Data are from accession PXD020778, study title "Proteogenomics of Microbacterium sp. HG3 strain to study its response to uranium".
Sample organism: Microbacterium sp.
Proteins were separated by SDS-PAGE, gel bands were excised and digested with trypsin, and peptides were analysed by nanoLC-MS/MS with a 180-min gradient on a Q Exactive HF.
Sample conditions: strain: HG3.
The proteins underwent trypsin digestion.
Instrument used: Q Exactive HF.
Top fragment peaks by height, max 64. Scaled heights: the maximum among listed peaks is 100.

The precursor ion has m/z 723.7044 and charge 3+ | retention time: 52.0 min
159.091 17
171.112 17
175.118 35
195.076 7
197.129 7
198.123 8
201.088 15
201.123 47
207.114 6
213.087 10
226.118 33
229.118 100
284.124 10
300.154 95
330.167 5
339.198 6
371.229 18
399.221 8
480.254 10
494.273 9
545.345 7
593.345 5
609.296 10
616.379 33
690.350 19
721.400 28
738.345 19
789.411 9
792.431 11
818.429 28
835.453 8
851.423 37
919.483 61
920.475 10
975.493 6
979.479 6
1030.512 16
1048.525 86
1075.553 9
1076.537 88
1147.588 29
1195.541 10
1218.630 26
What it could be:
  IGHSVVGAAETAPQLEEAYAR (firm, 99%)
Calculated monoisotopic mass: 2168.0862 Da
Matched intensity: 31%
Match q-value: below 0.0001
Precursor neutral mass: 2168.091 Da
Order not shown by the fragments: I1-G2, H3-V5, G7-A8, E10-T11, A18-A20
Fragment ions: y(1) at 175.118, y(4) at 480.254, y(5) at 609.296, y(6) at 738.345, y(7) at 851.423, y(8) at 979.479, y(9) at 1076.537, y(10) at 1147.588, b(2) at 171.112, b(5) at 494.273, b(6) at 593.345, b(8) at 721.400, b(9) at 792.431, b(12)-H2O at 1075.553
Looks chimeric with: VEAVETSDAGSLLR (2+, m/z 723.88): b(2) at 229.118, b(3) at 300.154, b(4) at 399.221, y(6) at 616.379, y(9) at 919.483, y(10) at 1048.525, y(12) at 1218.630